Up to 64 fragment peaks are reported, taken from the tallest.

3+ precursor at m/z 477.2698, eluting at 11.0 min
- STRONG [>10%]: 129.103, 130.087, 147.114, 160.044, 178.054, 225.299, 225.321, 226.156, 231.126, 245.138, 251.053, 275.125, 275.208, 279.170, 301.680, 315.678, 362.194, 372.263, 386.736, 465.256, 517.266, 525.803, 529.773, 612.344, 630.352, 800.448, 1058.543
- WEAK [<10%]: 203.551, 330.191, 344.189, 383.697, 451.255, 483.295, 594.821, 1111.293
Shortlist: {"GGKHHLGLEEPKK": 0.99}
Modifications: none
Theoretical neutral mass: 1428.7837 Da
Precursor error: +2.7 ppm
Share of listed intensity explained: 71%
Source protein: Insulin-like growth factor-binding protein 2 (IGFBP2, P18065)
Position in protein: 205-217
Organism: Homo sapiens
Observed mass: 1428.788 Da
Residues whose order the peaks leave open: G1-H4
Peak annotations: 129.10 is y_1-H2O; 130.09 is y_1-NH3; 147.11 is y_1; 226.16 is PK internal; 275.13 is HH internal; 275.21 is y_2; 315.68 is b_6^2; 344.19 is b_7^2; 362.19 is b_4-H2O; 372.26 is y_3; 465.26 is b_9^2; 483.30 is y_4-H2O; 517.27 is b_5; 525.80 is y_9^2; 529.77 is b_10^2; 612.34 is b_6-H2O; 630.35 is b_6; 800.45 is b_8; 1058.54 is b_10

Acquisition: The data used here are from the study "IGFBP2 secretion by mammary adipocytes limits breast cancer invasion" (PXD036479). This sample is of Homo sapiens origin. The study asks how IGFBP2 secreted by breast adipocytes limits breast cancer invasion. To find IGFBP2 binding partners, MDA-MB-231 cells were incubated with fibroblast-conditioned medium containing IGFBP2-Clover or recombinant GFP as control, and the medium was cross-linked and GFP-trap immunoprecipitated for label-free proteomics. Experimental condition: material: conditioned medium; extract: GFP-trap immunoprecipitation after DTBP cross-linking. The proteins underwent trypsin digestion. Instrument and fragmentation method: Q Exactive HF, HCD.